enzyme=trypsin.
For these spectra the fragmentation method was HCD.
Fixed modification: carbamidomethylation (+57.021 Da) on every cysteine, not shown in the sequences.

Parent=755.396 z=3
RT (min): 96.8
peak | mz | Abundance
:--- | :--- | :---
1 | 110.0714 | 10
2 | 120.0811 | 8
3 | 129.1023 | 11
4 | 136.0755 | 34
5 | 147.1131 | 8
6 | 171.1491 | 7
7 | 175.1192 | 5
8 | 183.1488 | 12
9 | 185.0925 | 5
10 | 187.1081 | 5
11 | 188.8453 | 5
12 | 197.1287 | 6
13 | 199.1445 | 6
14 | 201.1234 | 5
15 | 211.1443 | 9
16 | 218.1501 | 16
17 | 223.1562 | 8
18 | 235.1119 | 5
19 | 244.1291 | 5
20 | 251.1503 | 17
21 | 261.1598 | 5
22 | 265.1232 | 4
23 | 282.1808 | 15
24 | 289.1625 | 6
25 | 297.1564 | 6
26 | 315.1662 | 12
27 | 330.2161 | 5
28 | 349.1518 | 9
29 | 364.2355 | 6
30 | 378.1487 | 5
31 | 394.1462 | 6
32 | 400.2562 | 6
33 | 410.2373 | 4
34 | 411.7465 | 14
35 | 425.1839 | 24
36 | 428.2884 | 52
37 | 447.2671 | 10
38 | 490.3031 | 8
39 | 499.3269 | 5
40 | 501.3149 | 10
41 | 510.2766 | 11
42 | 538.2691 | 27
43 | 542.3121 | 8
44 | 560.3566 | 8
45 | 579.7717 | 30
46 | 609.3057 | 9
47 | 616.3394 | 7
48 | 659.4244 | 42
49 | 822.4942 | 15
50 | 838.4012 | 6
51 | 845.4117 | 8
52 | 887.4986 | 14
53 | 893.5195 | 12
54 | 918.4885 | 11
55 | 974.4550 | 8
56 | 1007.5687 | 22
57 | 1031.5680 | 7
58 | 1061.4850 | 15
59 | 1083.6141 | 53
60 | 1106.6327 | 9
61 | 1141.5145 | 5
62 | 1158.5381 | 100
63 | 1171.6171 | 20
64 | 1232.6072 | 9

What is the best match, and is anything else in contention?
HLPVLVYANVPSENDDLVNR [high, 99%]

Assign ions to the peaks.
{"175.1192": "y1", "289.1625": "y2", "501.3149": "y4", "616.3394": "y5", "845.4117": "y7", "974.4550": "y8", "1061.4850": "y9", "1158.5381": "y10", "579.7717": "y10²⁺", "251.1503": "b2", "447.2671": "b4", "560.3566": "b5", "659.4244": "b6", "330.2161": "b6²⁺", "822.4942": "b7", "411.7465": "b7²⁺", "893.5195": "b8", "1007.5687": "b9", "1106.6327": "b10", "1141.5145": "y10-NH3", "223.1562": "a2", "183.1488": "int(LP-CO)", "185.0925": "int(PS)", "197.1287": "int(PV)", "211.1443": "int(LP)", "349.1518": "int(YAN)", "110.0714": "imm(H)", "136.0755": "imm(Y)"}

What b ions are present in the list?
b2, b4, b5, b6, b7, b8, b9 and b10.

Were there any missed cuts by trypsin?
No.

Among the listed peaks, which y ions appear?
y1, y2, y4, y5, y7, y8, y9 and y10.